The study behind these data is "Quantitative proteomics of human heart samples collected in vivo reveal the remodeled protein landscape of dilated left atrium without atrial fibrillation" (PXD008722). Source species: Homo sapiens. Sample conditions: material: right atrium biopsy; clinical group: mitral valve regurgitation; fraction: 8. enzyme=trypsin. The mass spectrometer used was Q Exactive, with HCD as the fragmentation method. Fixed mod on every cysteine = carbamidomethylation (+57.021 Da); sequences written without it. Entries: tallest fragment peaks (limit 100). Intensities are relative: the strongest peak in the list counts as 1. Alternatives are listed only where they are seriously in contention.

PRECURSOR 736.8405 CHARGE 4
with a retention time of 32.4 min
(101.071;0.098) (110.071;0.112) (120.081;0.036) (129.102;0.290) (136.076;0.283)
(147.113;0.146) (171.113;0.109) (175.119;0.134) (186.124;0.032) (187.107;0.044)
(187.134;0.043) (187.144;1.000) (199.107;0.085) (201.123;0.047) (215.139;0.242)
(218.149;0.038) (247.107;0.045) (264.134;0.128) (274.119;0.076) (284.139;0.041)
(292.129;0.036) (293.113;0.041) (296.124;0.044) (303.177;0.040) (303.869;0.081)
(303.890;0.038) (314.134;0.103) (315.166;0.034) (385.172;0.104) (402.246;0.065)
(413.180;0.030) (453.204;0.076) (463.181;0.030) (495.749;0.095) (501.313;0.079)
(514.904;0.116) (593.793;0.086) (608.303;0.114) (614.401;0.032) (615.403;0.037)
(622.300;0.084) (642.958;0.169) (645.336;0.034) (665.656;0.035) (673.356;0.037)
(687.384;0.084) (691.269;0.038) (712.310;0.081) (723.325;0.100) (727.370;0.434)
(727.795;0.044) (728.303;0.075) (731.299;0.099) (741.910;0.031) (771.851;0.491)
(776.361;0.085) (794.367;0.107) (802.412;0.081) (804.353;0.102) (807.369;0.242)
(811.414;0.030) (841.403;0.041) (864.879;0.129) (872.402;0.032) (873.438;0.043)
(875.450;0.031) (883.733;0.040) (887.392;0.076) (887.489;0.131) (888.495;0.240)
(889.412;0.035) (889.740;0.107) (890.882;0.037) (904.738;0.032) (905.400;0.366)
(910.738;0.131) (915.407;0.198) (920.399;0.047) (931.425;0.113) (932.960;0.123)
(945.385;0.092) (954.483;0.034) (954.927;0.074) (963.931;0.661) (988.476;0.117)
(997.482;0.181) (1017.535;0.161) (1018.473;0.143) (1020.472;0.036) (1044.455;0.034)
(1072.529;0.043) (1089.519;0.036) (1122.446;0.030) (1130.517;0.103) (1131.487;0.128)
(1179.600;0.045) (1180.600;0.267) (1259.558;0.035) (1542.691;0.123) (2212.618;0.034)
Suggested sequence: TIDNM(+15.99)GKEIPTDAPWEAQHADKW(+31.99)DK
Probability: 85%
Also possible: none of these, probability 15%
PTMs: oxidation on M5 and dioxidation on W23
Elemental formula: C127H190N34O45S
Mass error: -0.5 ppm
Intensity explained: 55%
Bond coverage: 16 of 24
Protein: Amine oxidase [flavin-containing] A (MAOA, P21397)
Residues: 130-154
Species: Homo sapiens
Neutral mass: 2943.333 Da
Peak identities: 187.144 [a2], 963.931 [y16++], 771.851 [y12++], 905.400 [b8], 129.102 [y1-H2O], 807.369 [y13++], 215.139 [b2], 915.407 [y15++], 642.958 [y16+++], 147.113 [y1], 910.738 [y23+++], 864.879 [y14++], 1542.691 [y12], 514.904 [y12+++], 608.303 [y4], 931.425 [y7], 110.071 [immonium H], 171.113 [internal PT-CO], 794.367 [y6], 385.172 [internal PTDA], 314.134 [internal PTD], 1130.517 [y9], 723.325 [y5], 101.071 [immonium Q], 199.107 [internal PT], 776.361 [b7], 887.392 [b8-H2O], 453.204 [b8++], 954.927 [y16-H2O++], 296.124 [internal PTD-H2O], 284.139 [internal PW], 841.403 [b8-CH4SO], 1020.472 [y17++], 1259.558 [y10], 315.166 [internal GKE], 954.483 [b9-CH4SO], 186.124 [internal GK], 872.402 [y22+++], 463.181 [y3-NH3], 413.180 [internal PWE]